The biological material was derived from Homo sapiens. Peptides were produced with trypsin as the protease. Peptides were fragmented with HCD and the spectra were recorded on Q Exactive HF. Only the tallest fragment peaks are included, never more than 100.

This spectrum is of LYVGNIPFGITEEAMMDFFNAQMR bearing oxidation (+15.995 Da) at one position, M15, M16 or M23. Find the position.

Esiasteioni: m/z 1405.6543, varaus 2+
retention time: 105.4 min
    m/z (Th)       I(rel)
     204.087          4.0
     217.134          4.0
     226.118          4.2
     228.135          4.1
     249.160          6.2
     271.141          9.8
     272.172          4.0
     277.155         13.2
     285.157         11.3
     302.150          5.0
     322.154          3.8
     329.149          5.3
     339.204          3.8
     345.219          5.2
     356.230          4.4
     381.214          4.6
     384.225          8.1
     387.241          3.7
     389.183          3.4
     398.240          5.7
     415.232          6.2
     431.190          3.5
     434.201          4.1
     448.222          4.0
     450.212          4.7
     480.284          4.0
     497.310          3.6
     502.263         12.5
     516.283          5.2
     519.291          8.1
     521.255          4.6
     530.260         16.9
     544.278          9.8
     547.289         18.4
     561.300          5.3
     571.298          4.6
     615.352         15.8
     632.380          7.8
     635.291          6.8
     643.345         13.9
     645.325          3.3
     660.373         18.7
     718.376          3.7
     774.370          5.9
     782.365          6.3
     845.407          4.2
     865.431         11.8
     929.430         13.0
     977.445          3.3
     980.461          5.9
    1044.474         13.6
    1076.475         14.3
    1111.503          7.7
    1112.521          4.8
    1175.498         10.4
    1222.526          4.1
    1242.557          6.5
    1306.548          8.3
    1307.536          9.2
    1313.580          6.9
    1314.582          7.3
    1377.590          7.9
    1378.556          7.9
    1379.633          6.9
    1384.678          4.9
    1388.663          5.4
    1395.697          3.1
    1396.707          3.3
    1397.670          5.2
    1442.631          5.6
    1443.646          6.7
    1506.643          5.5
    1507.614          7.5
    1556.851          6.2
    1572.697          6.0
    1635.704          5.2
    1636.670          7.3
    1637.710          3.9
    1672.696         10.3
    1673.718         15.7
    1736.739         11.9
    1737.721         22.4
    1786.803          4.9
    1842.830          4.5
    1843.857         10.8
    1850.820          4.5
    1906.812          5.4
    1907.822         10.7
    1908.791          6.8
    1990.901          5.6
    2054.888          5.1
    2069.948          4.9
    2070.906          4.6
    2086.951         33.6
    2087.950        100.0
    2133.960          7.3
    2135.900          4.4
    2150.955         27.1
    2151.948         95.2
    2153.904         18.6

Modification at M23 explains y5 at 635.291, y7 at 929.430 and y8 at 1044.474; modification at M16 does not. M23, not M15, is consistent with y7 at 929.430, y8 at 1044.474 and y9 at 1175.498. The modification is assigned to M23: LYVGNIPFGITEEAMMDFFNAQM[Oxidation]R.

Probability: 99%
Marked peaks: 322.154: y2, 450.212: y3, 521.255: y4, 635.291: y5, 782.365: y6, 929.430: y7, 1044.474: y8, 1175.498: y9, 1306.548: y10, 1377.590: y11, 1506.643: y12, 1736.739: y14, 1906.812: y16, 2150.955: y18, 277.155: b2, 547.289: b5, 660.373: b6, 571.298: y5-CH4SO, 865.431: y7-CH4SO, 980.461: y8-CH4SO, 1111.503: y9-CH4SO, 1313.580: y11-CH4SO, 1442.631: y12-CH4SO, 1842.830: y16-CH4SO, 2086.951: y18-CH4SO, 415.232: b4-H2O, 530.260: b5-NH3, 643.345: b6-NH3, 249.160: a2, 519.291: a5, 632.380: a6, 271.141: VGN internal, 285.157: GNI internal, 302.150: PFG internal, 384.225: VGNI internal, 434.201: YVGN internal, 516.283: PFGIT internal, 645.325: PFGITE internal, 1314.582: y11-CH4SO M+1, 1443.646: y12-CH4SO M+1, 1907.822: y16 M+1